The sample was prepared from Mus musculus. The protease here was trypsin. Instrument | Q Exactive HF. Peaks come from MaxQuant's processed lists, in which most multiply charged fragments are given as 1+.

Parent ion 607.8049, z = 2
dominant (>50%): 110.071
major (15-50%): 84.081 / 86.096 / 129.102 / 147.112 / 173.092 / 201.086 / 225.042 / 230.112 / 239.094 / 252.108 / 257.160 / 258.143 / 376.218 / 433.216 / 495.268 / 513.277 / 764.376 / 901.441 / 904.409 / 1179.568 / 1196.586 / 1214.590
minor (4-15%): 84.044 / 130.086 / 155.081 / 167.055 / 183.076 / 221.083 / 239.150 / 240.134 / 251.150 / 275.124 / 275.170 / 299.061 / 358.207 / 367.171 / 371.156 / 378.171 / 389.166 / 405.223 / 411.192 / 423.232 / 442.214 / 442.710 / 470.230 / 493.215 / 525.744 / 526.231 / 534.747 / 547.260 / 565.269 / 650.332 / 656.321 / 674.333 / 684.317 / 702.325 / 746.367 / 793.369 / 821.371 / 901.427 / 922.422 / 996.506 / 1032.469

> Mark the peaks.
147.112 → y1+
275.170 → y2+
376.218 → y3+
513.277 → y4+
650.332 → y5+
764.376 → y6+
901.441 → y7+
201.086 → b2+
565.269 → b5+
702.325 → b6+
534.747 → b9++
129.102 → y1-H2O+
130.086 → y1-NH3+
257.160 → y2-H2O+
258.143 → y2-NH3+
358.207 → y3-H2O+
495.268 → y4-H2O+
746.367 → y6-H2O+
442.214 → y7-H2O++
442.710 → y7-NH3++
996.506 → y8-H2O+
183.076 → b2-H2O+
433.216 → b4-H2O+
547.260 → b5-H2O+
684.317 → b6-H2O+
821.371 → b7-H2O+
411.192 → b7-H2O++
922.422 → b8-H2O+
525.744 → b9-H2O++
526.231 → b9-NH3++
173.092 → a2+
674.333 → a6+
1214.590 → parent+
230.112 → internal TQ
251.150 → internal LH
252.108 → internal HN
275.124 → internal HH
367.171 → internal HTQ
389.166 → internal HNH
84.044 → imm(E-H2O)
84.081 → imm(K-NH3)
86.096 → imm(L/I)
110.071 → imm(H)

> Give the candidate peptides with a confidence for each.
1) EALHNHHTQK | 0.99

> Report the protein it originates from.
Ig gamma-3 chain C region (P03987), residues 312 to 321 (shared; other genes: 1).

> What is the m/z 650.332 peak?
m/z 650.332 corresponds to y5+, i.e. the last 5 residues (HHTQK), charge 1+.

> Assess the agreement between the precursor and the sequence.
The mass error is 0.0 ppm, as the calculated m/z is 607.8049.